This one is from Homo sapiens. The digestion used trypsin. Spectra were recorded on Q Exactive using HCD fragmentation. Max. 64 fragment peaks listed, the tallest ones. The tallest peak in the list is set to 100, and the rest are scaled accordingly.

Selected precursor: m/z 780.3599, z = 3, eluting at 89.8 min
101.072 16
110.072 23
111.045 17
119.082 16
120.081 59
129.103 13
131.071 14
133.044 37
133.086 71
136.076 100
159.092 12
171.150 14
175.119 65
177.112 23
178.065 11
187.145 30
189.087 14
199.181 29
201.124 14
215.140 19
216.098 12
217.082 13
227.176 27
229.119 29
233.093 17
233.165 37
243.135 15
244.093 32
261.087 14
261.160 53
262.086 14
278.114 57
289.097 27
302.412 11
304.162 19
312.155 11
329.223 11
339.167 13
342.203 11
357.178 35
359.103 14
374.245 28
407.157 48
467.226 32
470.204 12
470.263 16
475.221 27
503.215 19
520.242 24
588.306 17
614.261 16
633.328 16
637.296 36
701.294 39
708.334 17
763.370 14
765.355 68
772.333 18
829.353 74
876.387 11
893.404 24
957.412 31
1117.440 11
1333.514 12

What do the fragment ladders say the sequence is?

For precursor m/z 780.3599 and charge 3+: neutral mass 2338.058 Da.

Starting from water plus a proton (19.018), the y series reads from the C-terminus:
y1 175.119: +156.101 = R
y2 304.162: +129.043 = E
y3 467.226: +163.064 = Y
y4 614.261: +147.035 = M(+15.99)
y5 701.294: +87.033 = S
y6 772.333: +71.039 = A
y7 829.353: +57.020 = G
y8 957.412: +128.059 = Q
y9 1117.440: +160.028 = C(+57.02)
y11 1333.514: +216.074 = a gap, perhaps D + T, or E + S
End of the y ladder to MH+: 1005.55 = an unresolved gap

b series (read from the N-terminus; start 1.007, a proton):
b2 278.114: +277.107 = a gap, perhaps N + Y
b3 407.157: +129.043 = E
b4 520.242: +113.085 = L/I
b5 633.328: +113.086 = L/I

b 633.328 plus y 1333.514 differs from the neutral mass plus two protons by 373.23 = an unresolved gap

Together the steps give [277.107 Da]ELL[373.23 Da][216.074 Da]C[Carbamidomethyl]QGASM[Oxidation]YER, with each open stretch written as its mass. L is written for L/I.

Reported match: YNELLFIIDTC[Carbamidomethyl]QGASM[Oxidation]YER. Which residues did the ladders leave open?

The gap of 277.107 is YN, calculated 277.106.
The gap of 373.23 is FII, calculated 373.237.
The gap of 216.074 is DT, calculated 216.075.
Peptide mass: 2338.061 Da (calculated).

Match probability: 99%
Peaks accounted for: y(1) (175.119) | y(2) (304.162) | y(3) (467.226) | y(4) (614.261) | y(5) (701.294) | y(6) (772.333) | y(7) (829.353) | y(8) (957.412) | y(9) (1117.440) | y(11) (1333.514) | b(2) (278.114) | b(3) (407.157) | b(4) (520.242) | b(5) (633.328) | y(5)-CH4SO (637.296) | y(6)-CH4SO (708.334) | y(7)-CH4SO (765.355) | y(8)-H2O++ (470.204) | b(2)-NH3 (261.087) | b(4)-NH3 (503.215) | b(6)-NH3 (763.370) | int DT-CO (189.087) | int LL-CO (199.181) | int ID-CO (201.124) | int EL-CO (215.140) | int GAS (216.098) | int DT (217.082) | int LL (227.176) | int ID (229.119) | int LF-CO (233.165) | int EL (243.135) | int NE (244.093) | int LF (261.160) | int TC[Carbamidomethyl] (262.086) | int C[Carbamidomethyl]Q (289.097) | int NEL-H2O (339.167) | int IID (342.203) | int NEL (357.178) | int LLF (374.245) | int NELL (470.263) | Q immonium (101.072) | F immonium (120.081) | C(cam) immonium (133.044) | Y immonium (136.076)